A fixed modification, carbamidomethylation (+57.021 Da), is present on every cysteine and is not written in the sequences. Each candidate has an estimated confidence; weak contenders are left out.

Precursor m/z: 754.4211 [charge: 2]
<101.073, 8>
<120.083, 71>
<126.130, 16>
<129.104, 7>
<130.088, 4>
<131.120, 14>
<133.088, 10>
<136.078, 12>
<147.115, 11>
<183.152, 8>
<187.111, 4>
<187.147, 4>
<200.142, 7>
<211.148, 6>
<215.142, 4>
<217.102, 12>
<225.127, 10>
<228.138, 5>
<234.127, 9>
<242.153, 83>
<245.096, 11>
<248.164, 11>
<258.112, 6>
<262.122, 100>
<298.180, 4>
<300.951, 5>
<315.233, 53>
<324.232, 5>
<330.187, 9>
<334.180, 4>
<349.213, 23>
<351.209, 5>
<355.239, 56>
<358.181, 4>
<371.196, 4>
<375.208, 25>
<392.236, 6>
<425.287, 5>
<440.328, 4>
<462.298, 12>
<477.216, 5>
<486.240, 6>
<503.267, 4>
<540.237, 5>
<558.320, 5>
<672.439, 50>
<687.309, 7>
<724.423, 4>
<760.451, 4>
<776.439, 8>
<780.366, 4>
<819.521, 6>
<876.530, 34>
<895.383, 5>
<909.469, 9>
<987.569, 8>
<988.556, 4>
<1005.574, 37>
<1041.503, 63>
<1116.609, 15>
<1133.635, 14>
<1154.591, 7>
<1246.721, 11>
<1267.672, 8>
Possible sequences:
- FNLQEGFPLLTTK [99%]
Molecular formula: C71H110N16O20 | Calculated mass: 1506.8082 Da | Precursor mass error: +12.9 ppm | Cleavages seen: 9 of 12 | Order not fixed by the main ion series: F1-N2, G6-F7, P8-L9
Peak annotations: 262.122 -> b2, 120.083 -> imm F, 672.439 -> y6, 1005.574 -> y9, 876.530 -> y8, 375.208 -> b3, 349.213 -> y3, 1116.609 -> y10-17, 1133.635 -> y10, 462.298 -> y4, 245.096 -> b2-17, 147.115 -> y1, 248.164 -> y2, 1246.721 -> y11, 234.127 -> a2, 101.073 -> imm Q, 183.152 -> internal PL-28, 987.569 -> y9-18, 129.104 -> y1-18, 200.142 -> internal NL-28, 258.112 -> internal QE, 211.148 -> internal PL, 486.240 -> b4-17, 228.138 -> internal NL, 324.232 -> internal PLL, 558.320 -> y10-18^2, 187.147 -> internal LT-28, 130.088 -> y1-17, 215.142 -> internal LT, 503.267 -> b4, 358.181 -> b3-17, 371.196 -> internal LQE, 988.556 -> y9-17
Probable co-eluting peptide: LQLIPSGIFYDDK/2 at m/z 754.91, with 242.153 -> b2, 355.239 -> b3, 540.237 -> y4, 687.309 -> y5, 1041.503 -> y9, 1154.591 -> y10, 1267.672 -> y11

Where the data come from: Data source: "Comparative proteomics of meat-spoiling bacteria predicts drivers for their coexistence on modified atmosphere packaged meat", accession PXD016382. The sample: material: bacterial cells; medium: meat simulation medium; time: exponential growth phase. Cleavage enzyme: trypsin. Acquisition: HCD on Q Exactive HF-X.